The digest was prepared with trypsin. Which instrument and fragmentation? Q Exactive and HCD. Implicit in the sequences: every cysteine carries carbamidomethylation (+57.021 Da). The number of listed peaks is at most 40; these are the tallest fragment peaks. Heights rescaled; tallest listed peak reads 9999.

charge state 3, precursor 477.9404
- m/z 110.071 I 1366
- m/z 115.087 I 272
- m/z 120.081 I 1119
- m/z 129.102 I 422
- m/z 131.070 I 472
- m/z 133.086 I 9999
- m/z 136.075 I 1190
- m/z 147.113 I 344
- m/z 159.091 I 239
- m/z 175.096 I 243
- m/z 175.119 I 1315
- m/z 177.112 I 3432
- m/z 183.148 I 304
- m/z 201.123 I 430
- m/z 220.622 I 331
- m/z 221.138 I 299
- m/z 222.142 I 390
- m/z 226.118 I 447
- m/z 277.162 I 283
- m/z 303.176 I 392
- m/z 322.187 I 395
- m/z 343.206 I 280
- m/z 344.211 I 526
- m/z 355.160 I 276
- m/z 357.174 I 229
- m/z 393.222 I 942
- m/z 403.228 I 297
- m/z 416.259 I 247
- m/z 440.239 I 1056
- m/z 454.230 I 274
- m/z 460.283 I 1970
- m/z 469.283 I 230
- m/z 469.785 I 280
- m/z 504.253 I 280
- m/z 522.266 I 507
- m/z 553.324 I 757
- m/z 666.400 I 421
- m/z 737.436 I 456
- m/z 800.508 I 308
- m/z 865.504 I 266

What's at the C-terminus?
It is arginine (R).

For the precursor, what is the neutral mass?
1430.799 Da, where the mass equals 3 times (m/z − 1.00728).

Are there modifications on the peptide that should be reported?
No modification to report.

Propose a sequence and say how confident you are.
- LPQEVQALLHQR: high, 99%

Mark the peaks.
m/z 175.119: y(1)
m/z 303.176: y(2)
m/z 440.239: y(3)
m/z 220.622: y(3)(2+)
m/z 553.324: y(4)
m/z 277.162: y(4)(2+)
m/z 666.400: y(5)
m/z 737.436: y(6)
m/z 865.504: y(7)
m/z 183.148: a(2)
m/z 355.160: int. PQE
m/z 357.174: int. QEV
m/z 454.230: int. PQEV
m/z 110.071: imm. H

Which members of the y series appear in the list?
y1, y2, y3, y4, y5, y6 and y7.

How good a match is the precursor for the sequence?
From the calculated m/z, 477.9404, an error of 0.0 ppm follows.

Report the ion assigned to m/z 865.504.
m/z 865.504 is labelled y(7), which refers to the last 7 residues (QALLHQR), charge 1+.

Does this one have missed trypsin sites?
Missed sites: 0.